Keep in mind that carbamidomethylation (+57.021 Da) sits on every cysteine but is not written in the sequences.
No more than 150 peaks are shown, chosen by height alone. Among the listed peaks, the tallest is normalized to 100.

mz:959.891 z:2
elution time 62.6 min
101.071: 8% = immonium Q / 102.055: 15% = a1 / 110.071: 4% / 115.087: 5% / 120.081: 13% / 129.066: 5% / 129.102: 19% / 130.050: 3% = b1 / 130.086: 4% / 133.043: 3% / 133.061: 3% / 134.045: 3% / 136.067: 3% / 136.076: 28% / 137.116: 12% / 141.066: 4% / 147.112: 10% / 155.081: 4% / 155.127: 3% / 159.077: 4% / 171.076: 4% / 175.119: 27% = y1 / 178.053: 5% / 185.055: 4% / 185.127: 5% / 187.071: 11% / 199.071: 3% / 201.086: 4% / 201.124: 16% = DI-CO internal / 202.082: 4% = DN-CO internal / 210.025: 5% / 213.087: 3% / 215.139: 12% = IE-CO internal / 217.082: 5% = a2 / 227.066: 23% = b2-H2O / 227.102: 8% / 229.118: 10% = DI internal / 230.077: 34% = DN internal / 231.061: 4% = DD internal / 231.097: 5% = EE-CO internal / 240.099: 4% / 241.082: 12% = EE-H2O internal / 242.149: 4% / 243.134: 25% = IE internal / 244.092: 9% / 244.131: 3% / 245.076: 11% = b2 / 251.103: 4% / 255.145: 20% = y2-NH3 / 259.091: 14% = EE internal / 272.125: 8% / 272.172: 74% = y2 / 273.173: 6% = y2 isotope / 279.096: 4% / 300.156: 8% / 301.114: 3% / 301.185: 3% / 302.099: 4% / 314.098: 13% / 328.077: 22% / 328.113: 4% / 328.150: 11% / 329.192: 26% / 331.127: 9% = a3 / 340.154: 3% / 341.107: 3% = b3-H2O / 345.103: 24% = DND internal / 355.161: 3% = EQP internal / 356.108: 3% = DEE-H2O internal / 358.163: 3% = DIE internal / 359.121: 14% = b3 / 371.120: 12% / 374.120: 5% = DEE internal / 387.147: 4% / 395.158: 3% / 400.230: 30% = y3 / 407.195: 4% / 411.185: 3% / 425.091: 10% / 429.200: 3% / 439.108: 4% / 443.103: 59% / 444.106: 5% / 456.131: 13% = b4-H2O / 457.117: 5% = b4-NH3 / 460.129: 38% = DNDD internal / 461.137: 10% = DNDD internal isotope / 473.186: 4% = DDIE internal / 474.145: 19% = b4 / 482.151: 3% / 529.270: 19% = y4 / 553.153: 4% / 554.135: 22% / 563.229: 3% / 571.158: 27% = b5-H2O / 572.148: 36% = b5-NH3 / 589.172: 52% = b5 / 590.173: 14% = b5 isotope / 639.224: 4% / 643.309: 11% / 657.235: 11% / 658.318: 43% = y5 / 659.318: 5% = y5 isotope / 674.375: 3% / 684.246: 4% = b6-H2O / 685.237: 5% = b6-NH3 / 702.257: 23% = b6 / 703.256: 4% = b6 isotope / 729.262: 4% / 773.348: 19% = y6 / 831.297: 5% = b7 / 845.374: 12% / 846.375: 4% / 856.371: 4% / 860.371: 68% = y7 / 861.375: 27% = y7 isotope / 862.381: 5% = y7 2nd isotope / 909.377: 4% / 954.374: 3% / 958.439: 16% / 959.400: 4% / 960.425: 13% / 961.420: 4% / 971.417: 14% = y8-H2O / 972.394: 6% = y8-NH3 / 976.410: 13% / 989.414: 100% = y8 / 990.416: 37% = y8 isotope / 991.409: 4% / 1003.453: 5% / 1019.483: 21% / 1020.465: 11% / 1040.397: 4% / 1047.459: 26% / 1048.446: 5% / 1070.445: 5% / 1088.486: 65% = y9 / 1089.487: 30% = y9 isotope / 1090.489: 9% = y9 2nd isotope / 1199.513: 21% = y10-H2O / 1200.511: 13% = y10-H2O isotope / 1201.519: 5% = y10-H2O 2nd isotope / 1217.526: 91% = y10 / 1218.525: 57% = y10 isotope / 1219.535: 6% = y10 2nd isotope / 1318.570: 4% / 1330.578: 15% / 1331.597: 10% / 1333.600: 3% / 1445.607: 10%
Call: (+42.01)-SDNDDIEVESDEEQPR, probability 99%
Calculated monoisotopic mass: 1917.7712 Da | Intensity explained: 66% | Backbone bonds with an ion: 15 of 15 | Organism: Homo sapiens | Measured neutral mass: 1917.767 Da | Residues whose order the peaks leave open: none

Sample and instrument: The sample is from Homo sapiens. The sample: material: breast tumour tissue (FFPE) spiked with super-SILAC mix. Digestion of the proteins employed trypsin. The fragments were produced by HCD.